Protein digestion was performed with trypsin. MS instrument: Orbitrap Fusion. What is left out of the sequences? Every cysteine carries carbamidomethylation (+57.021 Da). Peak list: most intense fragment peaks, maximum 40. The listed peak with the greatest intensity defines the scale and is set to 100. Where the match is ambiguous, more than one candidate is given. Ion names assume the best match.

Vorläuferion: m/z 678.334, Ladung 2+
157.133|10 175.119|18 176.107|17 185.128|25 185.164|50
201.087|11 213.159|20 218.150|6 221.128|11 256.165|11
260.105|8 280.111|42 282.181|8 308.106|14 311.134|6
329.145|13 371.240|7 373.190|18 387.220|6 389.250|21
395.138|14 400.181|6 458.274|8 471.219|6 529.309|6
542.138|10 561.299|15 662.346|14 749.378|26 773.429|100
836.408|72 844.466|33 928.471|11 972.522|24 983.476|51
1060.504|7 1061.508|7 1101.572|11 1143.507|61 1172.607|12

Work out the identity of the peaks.
175.119 [y1]; 185.164 [a2]; 213.159 [b2]; 260.105 [internal VC]; 280.111 [internal CF-CO]; 308.106 [internal CF]; 371.240 [y3-H2O]; 373.190 [b3]; 389.250 [y3]; 395.138 [internal CFS]; 561.299 [y5]; 662.346 [y6]; 749.378 [y7]; 836.408 [y8]; 983.476 [y9]; 1143.507 [y10]

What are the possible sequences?
IVCFSSTGDTLR
Posterior probability: 0.99

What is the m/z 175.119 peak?
m/z 175.119 is y1: the last residue (R), charge 1+.